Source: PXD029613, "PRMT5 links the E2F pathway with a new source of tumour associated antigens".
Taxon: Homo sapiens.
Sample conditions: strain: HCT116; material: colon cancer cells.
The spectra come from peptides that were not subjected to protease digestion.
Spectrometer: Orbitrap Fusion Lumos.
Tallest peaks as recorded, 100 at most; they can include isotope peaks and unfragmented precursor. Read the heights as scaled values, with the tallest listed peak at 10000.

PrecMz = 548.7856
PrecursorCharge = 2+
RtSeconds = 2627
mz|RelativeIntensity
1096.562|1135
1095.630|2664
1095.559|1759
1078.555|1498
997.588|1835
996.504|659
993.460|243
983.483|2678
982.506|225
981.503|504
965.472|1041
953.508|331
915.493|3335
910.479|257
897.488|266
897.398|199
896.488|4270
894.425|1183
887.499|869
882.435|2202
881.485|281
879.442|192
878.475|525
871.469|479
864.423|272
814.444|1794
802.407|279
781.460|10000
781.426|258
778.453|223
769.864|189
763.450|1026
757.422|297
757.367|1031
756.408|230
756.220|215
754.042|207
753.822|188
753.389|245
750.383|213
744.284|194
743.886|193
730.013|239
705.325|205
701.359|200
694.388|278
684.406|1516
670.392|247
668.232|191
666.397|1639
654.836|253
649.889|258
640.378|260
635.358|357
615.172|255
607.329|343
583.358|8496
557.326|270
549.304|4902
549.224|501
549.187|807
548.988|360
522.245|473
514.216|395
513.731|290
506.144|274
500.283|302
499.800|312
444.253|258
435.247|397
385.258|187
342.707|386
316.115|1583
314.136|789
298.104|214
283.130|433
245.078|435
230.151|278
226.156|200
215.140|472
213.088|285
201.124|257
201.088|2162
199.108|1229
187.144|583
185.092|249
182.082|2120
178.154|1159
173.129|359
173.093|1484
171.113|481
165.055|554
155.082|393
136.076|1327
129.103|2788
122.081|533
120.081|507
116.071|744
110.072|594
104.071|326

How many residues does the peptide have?
10 residues in total.

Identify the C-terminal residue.
Tyrosine, Y.

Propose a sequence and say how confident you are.
LTERLGSGTY (0.99)

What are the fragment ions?
182.082 [y1+], 283.130 [y2+], 753.389 [y7+], 882.435 [y8+], 983.483 [y9+], 215.140 [b2+], 500.283 [b4+], 670.392 [b6+], 757.422 [b7+], 814.444 [b8+], 915.493 [b9+], 864.423 [y8-H2O+], 965.472 [y9-H2O+], 187.144 [a2+], 887.499 [a9+], 1096.562 [p+], 136.076 [Imm-Y]

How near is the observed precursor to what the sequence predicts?
Referenced to the computed m/z of 548.7853, the error is +0.6 ppm.

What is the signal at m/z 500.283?
The ion b4+ gives the peak at m/z 500.283; it corresponds to the first 4 residues (LTER), charge 1+.

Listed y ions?
y1, y2, y7, y8 and y9.

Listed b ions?
b2, b4, b6, b7, b8 and b9.